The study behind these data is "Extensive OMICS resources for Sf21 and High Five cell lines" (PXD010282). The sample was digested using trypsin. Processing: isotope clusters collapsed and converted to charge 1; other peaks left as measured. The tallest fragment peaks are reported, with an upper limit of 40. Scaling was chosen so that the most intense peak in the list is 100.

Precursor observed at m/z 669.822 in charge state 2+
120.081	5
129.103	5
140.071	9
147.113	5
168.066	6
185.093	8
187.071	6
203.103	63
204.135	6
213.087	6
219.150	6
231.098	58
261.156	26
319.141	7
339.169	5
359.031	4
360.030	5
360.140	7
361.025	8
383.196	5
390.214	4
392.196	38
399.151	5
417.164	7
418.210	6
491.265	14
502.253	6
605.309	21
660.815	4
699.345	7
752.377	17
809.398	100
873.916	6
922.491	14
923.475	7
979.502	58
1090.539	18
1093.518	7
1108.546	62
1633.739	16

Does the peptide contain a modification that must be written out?
Negative.

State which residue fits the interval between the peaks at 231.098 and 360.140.
Difference 129.042, in line with glutamate (E) (residue mass 129.043).

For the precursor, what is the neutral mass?
1337.629 Da, found by subtracting 1.00728 from the m/z and multiplying the difference by 2.

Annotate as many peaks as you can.
| m/z | ion |
|---|---|
| 147.113 | y_1 |
| 204.135 | y_2 |
| 261.156 | y_3 |
| 392.196 | y_4 |
| 491.265 | y_5 |
| 605.309 | y_6 |
| 752.377 | y_7 |
| 809.398 | y_8 |
| 922.491 | y_9 |
| 979.502 | y_10 |
| 1108.546 | y_11 |
| 231.098 | b_2 |
| 360.140 | b_3 |
| 417.164 | b_4 |
| 129.103 | y_1-H2O |
| 1090.539 | y_11-H2O |
| 213.087 | b_2-H2O |
| 399.151 | b_4-H2O |
| 203.103 | a_2 |
| 660.815 | prec-H2O++ |
| 187.071 | internal EG |
| 319.141 | internal GFN |
| 418.210 | internal GFNV |
| 120.081 | Imm-F |

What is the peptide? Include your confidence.
TEEGLGFNVMGGK
P(correct): 99%
Also possible: n/a

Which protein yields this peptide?
Protein lin-7 homolog (LOC118267013, A0A2H1WWF0, Spodoptera frugiperda), residues 99 to 111.

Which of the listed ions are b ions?
b2, b3 and b4.

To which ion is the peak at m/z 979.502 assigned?
The signal at m/z 979.502 is annotated y_10: the last 10 residues (GLGFNVMGGK), charge 1+.

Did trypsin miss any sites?
Missed cleavages: none.